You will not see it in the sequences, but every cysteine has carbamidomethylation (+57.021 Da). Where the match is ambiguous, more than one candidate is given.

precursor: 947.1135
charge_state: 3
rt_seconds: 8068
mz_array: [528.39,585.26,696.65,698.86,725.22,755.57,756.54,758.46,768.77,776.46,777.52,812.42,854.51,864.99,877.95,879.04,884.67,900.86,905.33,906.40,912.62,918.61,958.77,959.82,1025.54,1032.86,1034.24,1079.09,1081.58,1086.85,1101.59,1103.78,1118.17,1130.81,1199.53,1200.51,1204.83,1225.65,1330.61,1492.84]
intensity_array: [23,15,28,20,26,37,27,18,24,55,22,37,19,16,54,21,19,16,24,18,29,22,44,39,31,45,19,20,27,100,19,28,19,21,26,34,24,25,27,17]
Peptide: DAIVEANNDPSVNGIMIYFPVFNDGQ (prob. 0.60)
Observed mass: 2838.319 Da
Peak assignments:
776.46 y7
1086.85 y9
1199.53 y10
1330.61 y11
528.39 b5
1225.65 b12
698.86 b14++
755.57 b15++
958.77 b18++
1032.86 b19++
1130.81 b21++
758.46 y7-H2O
777.52 y7 iso1

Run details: The material is from Schizosaccharomyces pombe OY26. enzyme=Asp-N. Acquired on LTQ Orbitrap Elite with CID. Fragment masses are of low resolution, good to about 0.5 m/z.